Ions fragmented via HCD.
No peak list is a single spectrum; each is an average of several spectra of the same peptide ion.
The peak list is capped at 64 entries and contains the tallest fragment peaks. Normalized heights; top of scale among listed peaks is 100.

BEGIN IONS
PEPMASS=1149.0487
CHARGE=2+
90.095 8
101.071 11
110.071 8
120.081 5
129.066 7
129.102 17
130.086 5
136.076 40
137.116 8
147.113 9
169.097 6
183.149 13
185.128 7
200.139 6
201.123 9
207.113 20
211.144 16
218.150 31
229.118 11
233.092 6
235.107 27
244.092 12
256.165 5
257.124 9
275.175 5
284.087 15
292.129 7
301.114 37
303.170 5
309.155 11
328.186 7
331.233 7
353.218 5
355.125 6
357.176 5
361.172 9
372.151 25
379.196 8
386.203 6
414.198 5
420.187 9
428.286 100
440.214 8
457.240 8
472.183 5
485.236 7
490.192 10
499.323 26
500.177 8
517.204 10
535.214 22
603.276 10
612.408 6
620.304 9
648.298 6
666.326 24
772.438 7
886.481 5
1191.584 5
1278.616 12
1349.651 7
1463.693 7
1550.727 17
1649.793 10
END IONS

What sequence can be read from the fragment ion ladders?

The precursor at m/z 1149.0487 with charge 2+ has a neutral mass of 2296.083 Da.

y fragments, read from the C-terminus, starting with one water and one proton (19.018):
y1 147.113: +128.095 = K
y2 218.150: +71.037 = A
y3 331.233: +113.083 = L/I
y4 428.286: +97.053 = P
y5 499.323: +71.037 = A
y6 612.408: +113.085 = L/I
y? 772.438: +160.030 = tentatively C + G, order unknown
y? 886.481: +114.043 = N
y? 1191.584: +305.103 = residues not identified by this step
y? 1278.616: +87.032 = S
y? 1349.651: +71.035 = A
y? 1463.693: +114.042 = N
y? 1550.727: +87.034 = S
y? 1649.793: +99.066 = V
What remains between the final y ion and the whole peptide (MH+)? 647.30 = residues not identified by this step

We read the b series from the N-terminus, starting from a proton (1.007):
b2 235.107: +234.100 = tentatively A + Y, or F + S, or H + P, order unknown
b3 292.129: +57.022 = G
b4 420.187: +128.058 = Q
b5 535.214: +115.027 = D
b6 648.298: +113.084 = L/I

That gives [234.100]GQDLVSNAS[305.103]N[160.030]LAPLAK; these steps do not settle the rest. Any L could be I.

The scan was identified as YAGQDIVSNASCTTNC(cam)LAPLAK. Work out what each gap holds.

YA weighs 234.100, for the gap of 234.100.
CTT weighs 305.105, for the gap of 305.103.
C(cam) weighs 160.031, for the gap of 160.030.
Its calculated mass is 2296.083 Da, and the precursor gives 2296.083.

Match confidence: near certain
Annotated peaks: imm Q = 101.071, internal AG = 129.066, y1-H2O = 129.102, y1-NH3 = 130.086, imm Y = 136.076, y1 = 147.113, internal AP = 169.097, internal PL-CO = 183.149, internal LA = 185.128, y2-H2O = 200.139, y2-NH3 = 201.123, a2 = 207.113, internal PL = 211.144, y2 = 218.150, internal DI = 229.118, b2 = 235.107, internal QD = 244.092, internal AGQ = 257.124, b3 = 292.129, internal GQD = 301.114, internal DIV = 328.186, y3 = 331.233, internal APLA = 353.218, internal QDI = 357.176, internal AGQD = 372.151, internal GQDI = 414.198, b4 = 420.187, y4 = 428.286, y5 = 499.323, b5-H2O = 517.204, b5 = 535.214, y6 = 612.408, a6 = 620.304, b6 = 648.298, y13-H2O++ = 666.326, y7 = 772.438, y8 = 886.481, y11 = 1191.584, y12 = 1278.616, y13 = 1349.651, y14 = 1463.693, y15 = 1550.727, y16 = 1649.793